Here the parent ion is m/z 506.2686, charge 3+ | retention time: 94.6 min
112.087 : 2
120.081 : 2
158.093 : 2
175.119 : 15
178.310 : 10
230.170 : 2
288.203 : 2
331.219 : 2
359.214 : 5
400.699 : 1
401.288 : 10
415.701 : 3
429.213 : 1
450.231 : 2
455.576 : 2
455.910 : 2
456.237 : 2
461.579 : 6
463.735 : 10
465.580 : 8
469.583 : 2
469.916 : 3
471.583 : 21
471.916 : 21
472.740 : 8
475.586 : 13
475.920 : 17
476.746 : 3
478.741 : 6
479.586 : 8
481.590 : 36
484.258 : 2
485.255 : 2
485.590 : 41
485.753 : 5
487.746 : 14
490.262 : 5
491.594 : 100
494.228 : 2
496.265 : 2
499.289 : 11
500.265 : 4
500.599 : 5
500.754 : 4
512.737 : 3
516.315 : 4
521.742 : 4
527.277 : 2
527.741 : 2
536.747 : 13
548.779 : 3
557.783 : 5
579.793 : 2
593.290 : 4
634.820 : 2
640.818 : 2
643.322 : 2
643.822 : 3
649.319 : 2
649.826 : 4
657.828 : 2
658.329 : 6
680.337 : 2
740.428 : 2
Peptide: [TMT6plex]-ESTLGFVDLLR, carrying a calcium ion in place of two protons (+37.947 Da) at an undetermined site
Match confidence: tentative
Ions assigned: {"175.119": "y1+", "288.203": "y2+", "401.288": "y3+", "400.699": "y6++", "429.213": "y7++", "485.753": "y8++", "579.793": "y10++", "359.214": "b1+", "158.093": "y1-NH3+", "476.746": "y8-H2O++", "527.277": "y9-H2O++", "331.219": "a1+", "500.265": "prec-H2O+++", "500.599": "prec-NH3+++", "112.087": "immonium R-NH3", "120.081": "immonium F", "230.170": "whole tag"}

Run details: The biological source of the sample is Arabidopsis thaliana. Sample details: strain: Col-4; material: seedlings; genotype: wild type; medium: half-strength Murashige and Skoog, 1% sucrose, agar; fraction: 5. The proteins had been digested by trypsin. Fragmentation was carried out by HCD, with Orbitrap Fusion Lumos as the instrument.